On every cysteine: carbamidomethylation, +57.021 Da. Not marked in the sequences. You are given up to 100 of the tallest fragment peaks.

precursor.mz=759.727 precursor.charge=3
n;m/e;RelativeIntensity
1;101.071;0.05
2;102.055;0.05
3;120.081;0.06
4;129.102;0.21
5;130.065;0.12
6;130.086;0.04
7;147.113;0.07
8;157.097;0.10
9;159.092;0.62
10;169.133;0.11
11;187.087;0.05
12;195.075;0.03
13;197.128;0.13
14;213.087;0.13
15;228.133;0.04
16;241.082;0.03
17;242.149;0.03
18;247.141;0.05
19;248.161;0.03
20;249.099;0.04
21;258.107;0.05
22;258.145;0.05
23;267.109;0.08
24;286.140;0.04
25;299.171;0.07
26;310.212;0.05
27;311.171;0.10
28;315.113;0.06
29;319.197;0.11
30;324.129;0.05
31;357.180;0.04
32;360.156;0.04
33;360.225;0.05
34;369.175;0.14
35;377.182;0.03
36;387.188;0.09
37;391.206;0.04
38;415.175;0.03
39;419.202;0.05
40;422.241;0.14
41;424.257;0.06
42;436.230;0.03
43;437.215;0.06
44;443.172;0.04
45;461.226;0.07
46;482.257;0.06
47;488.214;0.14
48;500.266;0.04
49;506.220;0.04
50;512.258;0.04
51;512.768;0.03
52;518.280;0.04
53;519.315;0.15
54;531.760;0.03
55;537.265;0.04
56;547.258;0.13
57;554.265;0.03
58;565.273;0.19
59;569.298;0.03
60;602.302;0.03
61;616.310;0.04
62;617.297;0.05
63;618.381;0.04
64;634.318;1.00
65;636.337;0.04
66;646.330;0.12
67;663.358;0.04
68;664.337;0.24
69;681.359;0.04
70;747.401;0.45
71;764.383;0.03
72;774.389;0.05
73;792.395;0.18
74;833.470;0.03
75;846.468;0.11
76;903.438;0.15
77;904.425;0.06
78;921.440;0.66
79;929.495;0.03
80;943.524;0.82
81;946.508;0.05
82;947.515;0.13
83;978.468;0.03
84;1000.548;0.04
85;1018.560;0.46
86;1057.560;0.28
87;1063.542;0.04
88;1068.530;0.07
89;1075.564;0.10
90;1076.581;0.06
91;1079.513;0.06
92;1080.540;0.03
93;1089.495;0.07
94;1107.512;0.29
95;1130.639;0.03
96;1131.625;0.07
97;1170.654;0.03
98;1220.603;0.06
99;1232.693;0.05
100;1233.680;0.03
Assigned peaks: 147.113: y_1+, 422.241: y_3+, 537.265: y_4+, 634.318: y_5+, 747.401: y_6+, 846.468: y_7+, 943.524: y_8+, 1057.560: y_9+, 1170.654: y_10+, 267.109: b_2+, 324.129: b_3+, 437.215: b_4+, 565.273: b_5+, 664.337: b_6+, 792.395: b_7+, 921.440: b_8+, 461.226: b_8++, 1107.512: b_9+, 554.265: b_9++, 1220.603: b_10+, 129.102: y_1-H2O+, 130.086: y_1-NH3+, 258.145: y_2-NH3+, 616.310: y_5-H2O+, 617.297: y_5-NH3+, 249.099: b_2-H2O+, 419.202: b_4-H2O+, 547.258: b_5-H2O+, 646.330: b_6-H2O+, 774.389: b_7-H2O+, 903.438: b_8-H2O+, 904.425: b_8-NH3+, 1089.495: b_9-H2O+, 602.302: b_10-NH3++, 102.055: a_1+, 169.133: int. PV-CO, 197.128: int. PV, 213.087: int. PD, 228.133: int. QV, 242.149: int. IQ, 258.107: int. QE, 299.171: int. GIQ, 310.212: int. PVL, 311.171: int. NPV, 360.156: int. PDF, 424.257: int. INPV, 436.230: int. HGIQ, 488.214: int. PDFQ, 101.071: Q immonium, 120.081: F immonium, 159.092: W immonium
Top hit: EHGIQVQEWINPVLPDFQK 99%
Chemical formula: C105H157N27O30; Calculated mass: 2276.1590 Da; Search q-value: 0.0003; Measured neutral mass: 2276.159 Da; Order taken from the database: E1-H2, F17-Q18

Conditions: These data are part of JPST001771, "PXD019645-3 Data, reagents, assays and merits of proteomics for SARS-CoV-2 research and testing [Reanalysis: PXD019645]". Recorded for this sample: material: cells. Proteolysis: trypsin. Data acquired on Orbitrap Fusion Lumos.